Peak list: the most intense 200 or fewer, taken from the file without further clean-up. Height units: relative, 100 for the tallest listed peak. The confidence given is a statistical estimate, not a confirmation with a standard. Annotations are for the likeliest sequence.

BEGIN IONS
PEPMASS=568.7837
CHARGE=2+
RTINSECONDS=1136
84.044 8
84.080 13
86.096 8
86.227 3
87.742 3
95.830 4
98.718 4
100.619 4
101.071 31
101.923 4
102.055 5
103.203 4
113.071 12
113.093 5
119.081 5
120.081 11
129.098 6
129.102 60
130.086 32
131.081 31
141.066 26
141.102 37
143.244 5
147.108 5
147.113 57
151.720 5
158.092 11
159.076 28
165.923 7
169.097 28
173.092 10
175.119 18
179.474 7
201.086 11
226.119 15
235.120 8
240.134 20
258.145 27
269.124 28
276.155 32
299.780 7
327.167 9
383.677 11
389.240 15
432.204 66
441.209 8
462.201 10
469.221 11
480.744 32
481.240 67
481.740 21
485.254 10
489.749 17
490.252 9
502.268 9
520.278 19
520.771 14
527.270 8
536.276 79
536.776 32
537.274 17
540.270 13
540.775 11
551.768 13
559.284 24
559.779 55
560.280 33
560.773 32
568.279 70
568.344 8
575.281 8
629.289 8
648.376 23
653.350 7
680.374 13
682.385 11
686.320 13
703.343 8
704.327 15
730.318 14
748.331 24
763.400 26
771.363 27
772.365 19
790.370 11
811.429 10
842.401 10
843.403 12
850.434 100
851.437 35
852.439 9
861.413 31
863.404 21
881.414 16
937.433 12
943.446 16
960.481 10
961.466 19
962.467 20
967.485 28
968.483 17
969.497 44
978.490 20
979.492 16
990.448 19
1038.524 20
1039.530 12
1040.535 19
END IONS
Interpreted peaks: y1 (147.113); y2 (276.155); y3 (389.240); y4 (520.278); y5 (648.376); y6 (763.400); y7 (850.434); y8 (978.490); y8^2 (489.749); y9^2 (540.270); b2 (159.076); b7 (748.331); b8 (861.413); b9 (990.448); y1-H2O (129.102); y1-NH3 (130.086); y2-H2O (258.145); y4-H2O (502.268); y8-H2O (960.481); y8-NH3 (961.466); y8-H2O^2 (480.744); y8-NH3^2 (481.240); b2-H2O (141.066); b3-H2O (269.124); b7-H2O (730.318); b8-H2O (843.403); a2 (131.081); precursor-H2O^2 (559.779); internal SDKM (462.201); Imm-E-H2O (84.044); Imm-K-NH3 (84.080); Imm-L/I (86.096); Imm-Q (101.071); Imm-E (102.055); y8-NH3^2 isotope (481.740); y8^2 isotope (490.252); y9^2 isotope (540.775); precursor-H2O^2 isotope (560.280); y7 isotope (851.437); y7 2nd isotope (852.439); y8-NH3 isotope (962.467); y8 isotope (979.492)
Putative IDs: {"GTQSDKMIEK": "almost certain, 99%"}
PTMs: none | Calculated monoisotopic mass: 1135.5543 Da | Explained intensity: 51% | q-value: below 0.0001 | Protein: Adenylate kinase (adk, A0A0H5B5V6) | Precursor neutral mass: 1135.553 Da | Residues whose order the peaks leave open: none

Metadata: The specimen is from Prevotella intermedia ATCC 25611 = DSM 20706. Sample details: strain: ATCC 25611. Digestion of the proteins employed trypsin. What were the spectra measured on? Orbitrap Fusion Lumos.